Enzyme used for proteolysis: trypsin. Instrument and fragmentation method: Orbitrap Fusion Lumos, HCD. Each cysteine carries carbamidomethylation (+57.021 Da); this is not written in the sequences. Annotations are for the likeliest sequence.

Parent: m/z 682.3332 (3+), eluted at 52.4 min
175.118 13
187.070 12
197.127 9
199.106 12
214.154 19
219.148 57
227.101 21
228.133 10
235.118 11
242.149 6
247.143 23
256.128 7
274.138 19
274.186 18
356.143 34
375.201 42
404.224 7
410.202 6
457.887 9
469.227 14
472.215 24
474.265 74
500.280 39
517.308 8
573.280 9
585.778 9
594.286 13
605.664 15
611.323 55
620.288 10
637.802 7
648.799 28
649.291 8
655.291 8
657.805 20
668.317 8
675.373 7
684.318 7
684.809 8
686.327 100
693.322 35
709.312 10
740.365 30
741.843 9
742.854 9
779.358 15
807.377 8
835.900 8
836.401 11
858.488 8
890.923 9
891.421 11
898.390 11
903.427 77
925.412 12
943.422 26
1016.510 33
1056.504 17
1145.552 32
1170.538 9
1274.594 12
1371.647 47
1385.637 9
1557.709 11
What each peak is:
* 175.118 = y1
* 187.070 = internal GE
* 199.106 = internal PT
* 214.154 = internal QI-CO
* 219.148 = a2
* 227.101 = internal EP
* 228.133 = internal VQ
* 235.118 = internal HP
* 242.149 = internal QI
* 247.143 = b2
* 356.143 = internal EPE
* 375.201 = b3
* 469.227 = internal PEEI
* 474.265 = y4
* 573.280 = y9++
* 611.323 = y5
* 637.802 = y10++
* 686.327 = y11++
* 740.365 = y6
* 741.843 = y12-H2O++
* 779.358 = y13++
* 835.900 = y14++
* 836.401 = y14++ isotope
* 890.923 = y15-H2O++
* 891.421 = y15-NH3++
* 903.427 = y7
* 1016.510 = y8
* 1145.552 = y9
* 1274.594 = y10
* 1371.647 = y11
* 1557.709 = y13
Proposed peptide: FVQIGEPEEIYEHPTTR (confidence 0.99)
Modified residues: none | Error: -6.1 ppm | Explained intensity: 65% | Backbone bonds with an ion: 12 of 16 | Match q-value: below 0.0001 | Measured neutral mass: 2043.978 Da | Stretches of unproven order: F1-V2, G5-E6, P14-T16